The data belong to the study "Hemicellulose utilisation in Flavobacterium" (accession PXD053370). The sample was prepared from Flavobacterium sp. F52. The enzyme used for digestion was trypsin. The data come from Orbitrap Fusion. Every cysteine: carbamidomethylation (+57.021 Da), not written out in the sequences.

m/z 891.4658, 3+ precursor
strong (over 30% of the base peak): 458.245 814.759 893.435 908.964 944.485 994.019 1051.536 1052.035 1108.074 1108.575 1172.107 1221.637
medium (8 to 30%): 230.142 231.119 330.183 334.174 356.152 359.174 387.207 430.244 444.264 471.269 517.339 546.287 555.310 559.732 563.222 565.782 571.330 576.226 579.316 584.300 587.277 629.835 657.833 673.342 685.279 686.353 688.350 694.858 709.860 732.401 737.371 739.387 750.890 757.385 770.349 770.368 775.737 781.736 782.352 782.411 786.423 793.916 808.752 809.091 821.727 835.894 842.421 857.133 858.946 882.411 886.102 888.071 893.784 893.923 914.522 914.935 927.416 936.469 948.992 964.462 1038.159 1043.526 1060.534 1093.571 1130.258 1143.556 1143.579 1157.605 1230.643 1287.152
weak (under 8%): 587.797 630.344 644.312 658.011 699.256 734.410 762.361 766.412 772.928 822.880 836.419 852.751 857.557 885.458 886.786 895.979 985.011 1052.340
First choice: VMVGAIDVATNTIETPEEVADTLRK, 0.99
Modifications: none
Monoisotopic mass: 2671.3738 Da
Share of listed intensity explained: 54%
Residues the ladder does not order: T10-T12, I13-E14, P16-D21, T22-K25
Assigned peaks: 231.119: b2, 330.183: b3, 359.174: internal-MVGA, 387.207: b4, 458.245: b5, 517.339: y4, 571.330: b6, 579.316: y10²⁺, 629.835: y11²⁺, 686.353: b7, 750.890: y13²⁺, 781.736: y22³⁺, 814.759: y23³⁺, 885.458: precursor-H2O³⁺, 908.964: y16²⁺, 944.485: y17²⁺, 985.011: y18-H2O²⁺, 994.019: y18²⁺, 1043.526: y9-NH3, 1051.536: y19²⁺, 1052.035: y19²⁺ isotope, 1108.074: y20²⁺, 1108.575: y20²⁺ isotope, 1143.579: y21²⁺, 1157.605: y10, 1172.107: y22²⁺, 1221.637: y23²⁺, 1287.152: y24²⁺